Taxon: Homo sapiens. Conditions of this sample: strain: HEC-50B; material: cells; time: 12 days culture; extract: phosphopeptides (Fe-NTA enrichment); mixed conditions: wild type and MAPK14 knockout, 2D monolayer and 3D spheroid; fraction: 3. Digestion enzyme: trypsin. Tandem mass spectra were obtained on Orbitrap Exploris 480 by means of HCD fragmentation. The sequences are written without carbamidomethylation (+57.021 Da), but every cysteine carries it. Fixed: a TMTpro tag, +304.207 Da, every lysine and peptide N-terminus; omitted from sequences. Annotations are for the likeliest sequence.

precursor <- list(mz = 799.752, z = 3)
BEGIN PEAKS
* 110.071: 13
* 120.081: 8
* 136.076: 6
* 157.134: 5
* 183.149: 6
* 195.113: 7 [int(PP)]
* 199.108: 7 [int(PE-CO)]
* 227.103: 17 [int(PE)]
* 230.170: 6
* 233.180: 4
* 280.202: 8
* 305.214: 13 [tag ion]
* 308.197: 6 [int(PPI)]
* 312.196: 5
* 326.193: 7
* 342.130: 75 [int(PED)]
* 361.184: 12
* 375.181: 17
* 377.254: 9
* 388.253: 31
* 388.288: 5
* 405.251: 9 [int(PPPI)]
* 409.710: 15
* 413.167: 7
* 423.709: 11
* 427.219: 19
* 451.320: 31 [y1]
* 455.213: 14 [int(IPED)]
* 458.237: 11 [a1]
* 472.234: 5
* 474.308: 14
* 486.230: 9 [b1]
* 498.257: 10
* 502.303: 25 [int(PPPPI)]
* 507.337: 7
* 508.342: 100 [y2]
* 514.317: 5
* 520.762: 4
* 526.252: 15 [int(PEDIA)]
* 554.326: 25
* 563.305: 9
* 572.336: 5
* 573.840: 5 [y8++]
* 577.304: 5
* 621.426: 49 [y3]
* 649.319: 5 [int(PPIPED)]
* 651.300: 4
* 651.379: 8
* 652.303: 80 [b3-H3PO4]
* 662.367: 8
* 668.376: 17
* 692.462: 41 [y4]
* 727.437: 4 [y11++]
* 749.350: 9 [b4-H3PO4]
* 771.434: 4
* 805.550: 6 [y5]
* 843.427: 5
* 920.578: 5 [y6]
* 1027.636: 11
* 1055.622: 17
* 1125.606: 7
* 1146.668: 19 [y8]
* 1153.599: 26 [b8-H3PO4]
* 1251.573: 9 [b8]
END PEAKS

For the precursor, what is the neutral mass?
The calculation (m/z − 1.00728) × 3 returns 2396.234 Da.

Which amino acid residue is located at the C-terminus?
Lysine, i.e. K.

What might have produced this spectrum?
T[+79.9663]PS[+79.9663]PPPPIPEDIALGK (confidence 99%)

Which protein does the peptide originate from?
Zinc finger CCCH domain-containing protein 13 (ZC3H13, Q5T200), residues 263 to 278.